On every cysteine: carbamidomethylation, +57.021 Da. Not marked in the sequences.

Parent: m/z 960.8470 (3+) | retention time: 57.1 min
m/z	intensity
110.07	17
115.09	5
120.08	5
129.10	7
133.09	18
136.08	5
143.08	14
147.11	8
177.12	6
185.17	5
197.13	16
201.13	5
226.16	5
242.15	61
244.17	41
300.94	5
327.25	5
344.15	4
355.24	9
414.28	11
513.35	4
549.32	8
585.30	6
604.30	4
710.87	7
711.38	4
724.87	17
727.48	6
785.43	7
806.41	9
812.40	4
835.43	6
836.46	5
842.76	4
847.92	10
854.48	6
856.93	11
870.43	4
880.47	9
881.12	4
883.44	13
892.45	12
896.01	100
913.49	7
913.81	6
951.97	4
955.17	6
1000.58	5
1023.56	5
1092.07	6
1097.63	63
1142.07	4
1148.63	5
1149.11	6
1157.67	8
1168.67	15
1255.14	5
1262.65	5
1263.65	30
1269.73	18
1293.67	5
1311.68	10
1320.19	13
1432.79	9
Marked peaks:
147.11,y1
244.17,y2
414.28,y4
513.35,y5
727.48,y7
1000.58,y10
1097.63,y11
549.32,y11²⁺
1168.67,y12
1269.73,y13
1432.79,y14
785.43,y15²⁺
1092.07,y20²⁺
1263.65,y23²⁺
1320.19,y24²⁺
880.47,y24³⁺
913.49,y25³⁺
143.08,b2
242.15,b3
355.24,b4
585.30,b6
835.43,b8
1311.68,b12
724.87,b13²⁺
806.41,b14²⁺
856.93,b15²⁺
892.45,b16²⁺
1262.65,b24²⁺
129.10,y1-H2O
226.16,y2-H2O
1255.14,y23-NH3²⁺
1293.67,b12-H2O
847.92,b15-H2O²⁺
883.44,b16-H2O²⁺
115.09,a2
327.25,a4
955.17,p-NH3³⁺
201.13,internal SL
344.15,internal LN[Deamidated]D
110.07,immonium H
120.08,immonium F
136.08,immonium Y
Plausible peptides: {"AAVLN[Deamidated]DLHFESLHYTAPGTDLTVGLPK": 0.95}
Modifications: deamidation on N5
Elemental formula: C131H202N32O41
Error: +16.9 ppm
Matched intensity: 69%
Bonds covered: 18 of 26
Stretches of unproven order: N5-D6, F9-L12, G18-D20, L21-T22

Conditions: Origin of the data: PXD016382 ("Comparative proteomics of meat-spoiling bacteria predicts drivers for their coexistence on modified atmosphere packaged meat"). Sample conditions: material: bacterial cells; medium: meat simulation medium; time: exponential growth phase. The digesting enzyme was trypsin. Mass spectrometer: Q Exactive HF-X. Fragmentation method: HCD.